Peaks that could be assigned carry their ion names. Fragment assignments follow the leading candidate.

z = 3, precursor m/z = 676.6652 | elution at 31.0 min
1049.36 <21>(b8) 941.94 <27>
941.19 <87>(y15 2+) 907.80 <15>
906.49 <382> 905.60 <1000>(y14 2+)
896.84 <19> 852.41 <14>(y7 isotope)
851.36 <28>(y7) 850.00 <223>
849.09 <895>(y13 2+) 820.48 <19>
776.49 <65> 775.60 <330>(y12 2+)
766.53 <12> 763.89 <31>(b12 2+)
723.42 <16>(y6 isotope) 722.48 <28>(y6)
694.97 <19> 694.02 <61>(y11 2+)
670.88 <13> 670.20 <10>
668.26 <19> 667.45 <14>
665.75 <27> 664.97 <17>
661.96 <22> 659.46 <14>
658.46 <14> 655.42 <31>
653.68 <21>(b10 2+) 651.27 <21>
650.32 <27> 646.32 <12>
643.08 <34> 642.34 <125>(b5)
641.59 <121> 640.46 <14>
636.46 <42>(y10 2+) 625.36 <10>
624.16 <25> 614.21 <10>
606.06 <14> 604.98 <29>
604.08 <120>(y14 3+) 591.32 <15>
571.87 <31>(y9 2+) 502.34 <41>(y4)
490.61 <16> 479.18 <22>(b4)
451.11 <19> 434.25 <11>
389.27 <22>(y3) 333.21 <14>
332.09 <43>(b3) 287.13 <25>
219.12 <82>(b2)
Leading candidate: FAIFYDEYKEGYINQK
ID confidence: secure, 99%
PTMs: none
Theoretical neutral mass: 2026.9676 Da
Error: +3.0 ppm
Share of listed intensity explained: 69%
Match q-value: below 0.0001

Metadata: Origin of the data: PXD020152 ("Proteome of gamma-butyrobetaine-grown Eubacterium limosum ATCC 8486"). Biological source: Eubacterium limosum. Protease: trypsin. The mass spectrometer was Orbitrap Fusion. Fragments were measured at unit resolution, so match them within 0.5 m/z.